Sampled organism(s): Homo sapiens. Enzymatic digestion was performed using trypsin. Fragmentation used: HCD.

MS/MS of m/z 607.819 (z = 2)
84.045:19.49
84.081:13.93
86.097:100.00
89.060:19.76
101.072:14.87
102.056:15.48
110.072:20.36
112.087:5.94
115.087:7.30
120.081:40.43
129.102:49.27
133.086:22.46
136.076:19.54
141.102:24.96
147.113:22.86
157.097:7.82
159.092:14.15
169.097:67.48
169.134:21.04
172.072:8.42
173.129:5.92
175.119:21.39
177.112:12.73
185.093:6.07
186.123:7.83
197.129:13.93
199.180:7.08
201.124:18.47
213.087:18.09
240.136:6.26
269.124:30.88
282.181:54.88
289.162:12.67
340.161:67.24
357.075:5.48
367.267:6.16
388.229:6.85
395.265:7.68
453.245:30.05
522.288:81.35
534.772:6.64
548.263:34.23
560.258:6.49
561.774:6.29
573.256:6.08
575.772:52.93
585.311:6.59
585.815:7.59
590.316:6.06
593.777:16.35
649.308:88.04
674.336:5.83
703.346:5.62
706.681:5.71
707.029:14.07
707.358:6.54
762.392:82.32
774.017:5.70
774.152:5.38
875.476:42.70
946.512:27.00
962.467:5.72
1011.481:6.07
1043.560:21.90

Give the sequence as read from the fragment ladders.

The precursor's neutral mass is 1213.623 Da, given m/z 607.819 and charge 2+.

Here is the y series, read from the C-terminus and starting from water plus a proton (19.018):
y1 175.119: +156.101 = R
y2 289.162: +114.043 = N
y3 388.229: +99.067 = V
y4 548.263: +160.034 = C(+57.02)
y5 649.308: +101.045 = T
y6 762.392: +113.084 = L/I
y7 875.476: +113.084 = L/I
y8 946.512: +71.036 = A
y9 1043.560: +97.048 = P
The whole peptide (MH+) lies 171.07 above the last y ion, matching tentatively G + N, order unknown

Reading from the N-terminal end, the b series starts at a proton (1.007):
b2 172.072: +171.065 = tentatively G + N, order unknown
b3 269.124: +97.052 = P
b4 340.161: +71.037 = A
b5 453.245: +113.084 = L/I

From these steps alone: [171.065]PALLTC[Carbamidomethyl]VNR. L stands for leucine or isoleucine, which have the same mass.

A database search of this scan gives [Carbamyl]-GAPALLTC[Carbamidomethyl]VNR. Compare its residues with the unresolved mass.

171.065 = [Carbamyl]-GA (calculated 171.064)
Total: 1213.624 Da calculated, 1213.623 Da from the precursor.

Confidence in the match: 0.99
Assigned peaks: {"imm. L/I": 86.10, "imm. R-NH3": 112.09, "int AP-CO": 141.10, "int AP": 169.10, "b2+": 172.07, "y1+": 175.12, "int APA": 240.14, "b3+": 269.12, "int PAL": 282.18, "y2+": 289.16, "b4+": 340.16, "y3+": 388.23, "int PALL": 395.27, "b5+": 453.25, "y9++": 522.29, "y4+": 548.26, "y5+": 649.31, "y6+": 762.39, "y7+": 875.48, "y8+": 946.51, "y9+": 1043.56}